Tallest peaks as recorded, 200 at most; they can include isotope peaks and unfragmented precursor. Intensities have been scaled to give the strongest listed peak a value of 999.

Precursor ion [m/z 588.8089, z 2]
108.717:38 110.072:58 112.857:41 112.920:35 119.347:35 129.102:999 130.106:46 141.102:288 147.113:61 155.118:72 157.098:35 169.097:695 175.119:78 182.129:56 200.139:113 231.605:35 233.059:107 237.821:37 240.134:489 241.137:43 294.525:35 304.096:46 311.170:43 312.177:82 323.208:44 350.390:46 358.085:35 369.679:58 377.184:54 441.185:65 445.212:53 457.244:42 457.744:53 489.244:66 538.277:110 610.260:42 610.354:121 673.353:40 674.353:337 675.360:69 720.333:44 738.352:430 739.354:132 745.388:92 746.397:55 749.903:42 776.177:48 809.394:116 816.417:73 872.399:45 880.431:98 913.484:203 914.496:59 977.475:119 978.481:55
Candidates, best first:
- KAPAAPSIM(ox)M(ox)K (confidence 99%)
Formula: C50H89N13O15S2
Monoisotopic mass: 1175.6043 Da
Mass error: -0.9 ppm
Explained intensity: 64%
Taxon: Bordetella bronchiseptica
Measured neutral mass: 1175.603 Da
Annotation: 129.102 is y1-H2O+; 240.134 is internal APA; 738.352 is y6+; 674.353 is y6-CH4SO+; 913.484 is y9-CH4SO+; 739.354 is y6+ iso1; 977.475 is y9+; 809.394 is y7+; 200.139 is b2+; 880.431 is y8+; 745.388 is y7-CH4SO+; 312.177 is b7++; 675.360 is y6-CH4SO+ iso1; 489.244 is y9++; 441.185 is y3+; 147.113 is y1+; 914.496 is y9-CH4SO+ iso1; 369.679 is y6++; 182.129 is b2-H2O+; 978.481 is y9+ iso1; 746.397 is y7-CH4SO+ iso1; 377.184 is y3-CH4SO+; 445.212 is internal PSIM(ox); 130.106 is y1-H2O+ iso1; 720.333 is y6-H2O+; 311.170 is internal APAA; 241.137 is internal APA iso1; 457.244 is y9-CH4SO++

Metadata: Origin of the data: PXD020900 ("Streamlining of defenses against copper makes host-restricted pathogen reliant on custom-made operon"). The biological source of the sample is Bordetella bronchiseptica. Conditions of this sample: material: cells; medium: Stainer-Scholte medium. Proteolytic enzyme: trypsin. Instrument: Q Exactive.